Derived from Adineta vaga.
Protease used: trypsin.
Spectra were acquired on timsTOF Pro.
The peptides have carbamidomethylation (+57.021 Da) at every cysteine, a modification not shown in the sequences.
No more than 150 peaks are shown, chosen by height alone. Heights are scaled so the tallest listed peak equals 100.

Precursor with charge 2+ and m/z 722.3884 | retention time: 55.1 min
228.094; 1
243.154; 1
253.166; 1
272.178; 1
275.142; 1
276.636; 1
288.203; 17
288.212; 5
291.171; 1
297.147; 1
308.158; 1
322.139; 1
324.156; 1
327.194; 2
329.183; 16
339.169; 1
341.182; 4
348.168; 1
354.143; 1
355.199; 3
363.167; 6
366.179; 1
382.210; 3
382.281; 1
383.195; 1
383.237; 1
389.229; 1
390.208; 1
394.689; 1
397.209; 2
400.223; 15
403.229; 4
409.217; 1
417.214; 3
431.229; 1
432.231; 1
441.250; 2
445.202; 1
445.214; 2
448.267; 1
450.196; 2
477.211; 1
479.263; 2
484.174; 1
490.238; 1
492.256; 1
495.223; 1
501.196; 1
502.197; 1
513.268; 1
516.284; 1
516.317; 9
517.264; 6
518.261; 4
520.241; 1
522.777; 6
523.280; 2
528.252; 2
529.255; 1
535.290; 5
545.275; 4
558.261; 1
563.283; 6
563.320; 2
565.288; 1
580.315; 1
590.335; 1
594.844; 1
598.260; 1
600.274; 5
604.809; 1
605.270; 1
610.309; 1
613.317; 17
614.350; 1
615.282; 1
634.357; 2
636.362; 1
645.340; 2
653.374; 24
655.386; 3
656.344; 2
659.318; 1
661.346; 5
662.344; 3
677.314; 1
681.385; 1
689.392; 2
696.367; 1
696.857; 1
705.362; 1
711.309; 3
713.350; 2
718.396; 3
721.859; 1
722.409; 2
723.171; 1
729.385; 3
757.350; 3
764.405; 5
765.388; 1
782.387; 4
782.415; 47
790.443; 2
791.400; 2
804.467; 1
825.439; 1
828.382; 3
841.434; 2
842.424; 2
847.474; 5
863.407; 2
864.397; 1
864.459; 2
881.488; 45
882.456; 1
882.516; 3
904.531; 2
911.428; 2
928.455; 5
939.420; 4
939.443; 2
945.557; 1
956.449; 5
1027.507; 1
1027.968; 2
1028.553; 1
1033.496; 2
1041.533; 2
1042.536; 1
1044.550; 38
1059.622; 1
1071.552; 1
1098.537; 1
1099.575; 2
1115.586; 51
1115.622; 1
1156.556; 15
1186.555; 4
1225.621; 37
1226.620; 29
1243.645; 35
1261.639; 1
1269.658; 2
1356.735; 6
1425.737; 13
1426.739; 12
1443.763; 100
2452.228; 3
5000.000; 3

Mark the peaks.
288.203 → y(2) +IR
403.229 → y(3) +D
516.317 → y(4) +L
653.374 → y(5) +H
782.415 → y(6) +E
881.488 → y(7) +V
441.250 → y(7)^2+
1044.550 → y(8) +Y
522.777 → y(8)^2+
1115.586 → y(9) +A
1243.645 → y(10) +Q
1356.735 → y(11) +L
329.183 → b(3) +SLQ
400.223 → b(4) +A
563.283 → b(5) +Y
791.400 → b(7) +VE
928.455 → b(8) +H
1041.533 → b(9) +L
1156.556 → b(10) +D
1269.658 → b(11) +I
764.405 → y(6)-H2O
765.388 → y(6)-NH3
864.459 → y(7)-NH3
1027.507 → y(8)-NH3
1225.621 → y(10)-H2O
613.317 → y(10)-H2O^2+
382.210 → b(4)-H2O
383.195 → b(4)-NH3
545.275 → b(5)-H2O
911.428 → b(8)-NH3
535.290 → a(5)
1443.763 → prec
348.168 → internal VEH-H2O
363.167 → internal QAY
366.179 → internal VEH
479.263 → internal VEHL
495.223 → internal EHLD
523.280 → y(8)^2+ iso1
1042.536 → b(9) iso1
1226.620 → y(10)-H2O iso1

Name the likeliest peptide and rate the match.
SLQAYVEHLDIR
Conf.: secure, 99%

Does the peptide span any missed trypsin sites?
There are none.

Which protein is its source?
C2H2-type domain-containing protein (EDS130_LOCUS20978, A0A815WXI1, Adineta ricciae), residues 35 to 46 (other genes whose proteins hold it: 3).